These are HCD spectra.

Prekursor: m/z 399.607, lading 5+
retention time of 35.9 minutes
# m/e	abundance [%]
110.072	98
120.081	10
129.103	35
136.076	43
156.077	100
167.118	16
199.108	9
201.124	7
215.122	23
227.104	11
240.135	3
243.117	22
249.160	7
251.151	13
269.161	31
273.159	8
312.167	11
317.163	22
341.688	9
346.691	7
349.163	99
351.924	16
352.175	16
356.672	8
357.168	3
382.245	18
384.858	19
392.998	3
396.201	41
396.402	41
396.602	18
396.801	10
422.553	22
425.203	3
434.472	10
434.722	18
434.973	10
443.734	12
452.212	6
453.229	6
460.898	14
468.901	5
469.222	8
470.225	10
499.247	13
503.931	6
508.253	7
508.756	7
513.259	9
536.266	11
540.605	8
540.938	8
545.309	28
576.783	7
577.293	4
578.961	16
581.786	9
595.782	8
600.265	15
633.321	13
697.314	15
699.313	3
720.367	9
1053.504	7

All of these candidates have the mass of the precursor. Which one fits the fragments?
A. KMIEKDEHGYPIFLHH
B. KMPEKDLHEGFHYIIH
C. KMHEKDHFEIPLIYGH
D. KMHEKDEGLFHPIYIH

Which one? B, KMPEKDLHEGFHYIIH. Matching b and y ions: 3 for A, 14 for B, 4 for C and 6 for D.

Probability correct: 0.99
Annotation: y1 = 156.077, y2 = 269.161, y3 = 382.245, y4 = 545.309, y4^2 = 273.159, y5^2 = 341.688, y7^2 = 443.734, y8^2 = 508.253, y9^2 = 576.783, y9^3 = 384.858, y10^2 = 633.321, y10^3 = 422.553, y11^3 = 460.898, y14^3 = 578.961, y2-18 = 251.151, y8-18^2 = 499.247, b2-17 = 243.117, b6-17^2 = 356.672, precursor-17^5 = 396.201, PE-28 internal = 199.108, PE internal = 227.104, PEKD internal = 470.225, PEKDLH internal = 720.367, imm. H = 110.072, imm. F = 120.081, imm. Y = 136.076, precursor-17^5 isotope = 396.402, precursor-17^5 2nd isotope = 396.602, precursor-17^5 3rd isotope = 396.801, y8^2 isotope = 508.756